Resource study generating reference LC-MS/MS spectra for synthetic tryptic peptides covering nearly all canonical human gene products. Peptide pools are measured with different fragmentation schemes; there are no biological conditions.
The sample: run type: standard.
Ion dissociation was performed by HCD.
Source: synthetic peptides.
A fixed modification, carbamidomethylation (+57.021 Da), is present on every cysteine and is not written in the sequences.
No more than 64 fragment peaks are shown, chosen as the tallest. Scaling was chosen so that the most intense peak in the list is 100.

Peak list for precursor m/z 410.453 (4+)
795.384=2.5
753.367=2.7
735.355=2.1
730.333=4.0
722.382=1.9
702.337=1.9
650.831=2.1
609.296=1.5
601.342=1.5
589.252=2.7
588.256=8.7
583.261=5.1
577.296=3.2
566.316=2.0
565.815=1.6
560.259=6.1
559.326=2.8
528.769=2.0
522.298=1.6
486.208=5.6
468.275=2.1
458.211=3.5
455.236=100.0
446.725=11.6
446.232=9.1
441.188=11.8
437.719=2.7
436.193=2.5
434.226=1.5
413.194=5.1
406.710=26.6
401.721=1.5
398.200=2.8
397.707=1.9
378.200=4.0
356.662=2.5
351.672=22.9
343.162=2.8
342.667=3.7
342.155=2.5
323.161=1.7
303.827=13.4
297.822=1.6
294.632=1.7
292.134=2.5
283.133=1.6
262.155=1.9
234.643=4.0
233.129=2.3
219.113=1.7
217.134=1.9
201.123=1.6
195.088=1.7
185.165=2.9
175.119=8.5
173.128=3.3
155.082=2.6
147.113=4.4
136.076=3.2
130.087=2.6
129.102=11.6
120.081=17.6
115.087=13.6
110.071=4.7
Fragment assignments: 175.119 y1, 468.275 y3, 234.643 y3^2, 378.200 y6^2, 406.710 y7^2, 455.236 y8^2, 303.827 y8^3, 528.769 y9^2, 577.296 y10^2, 650.831 y11^2, 434.226 y11^3, 486.208 b5, 583.261 b6, 292.134 b6^2, 730.333 b7, 795.384 y7-NH3, 397.707 y7-H2O^2, 398.200 y7-NH3^2, 446.232 y8-H2O^2, 446.725 y8-NH3^2, 283.133 b6-H2O^2, 356.662 b7-H2O^2, 458.211 a5, 702.337 a7, 155.082 int(PG), 195.088 int(GH), 342.155 int(GHF), 110.071 imm H, 120.081 imm F
Proposed peptide: GSGHFPFPGTGEHRR (99%)
Elemental formula: C72H103N25O20; Precursor neutral mass: 1637.783 Da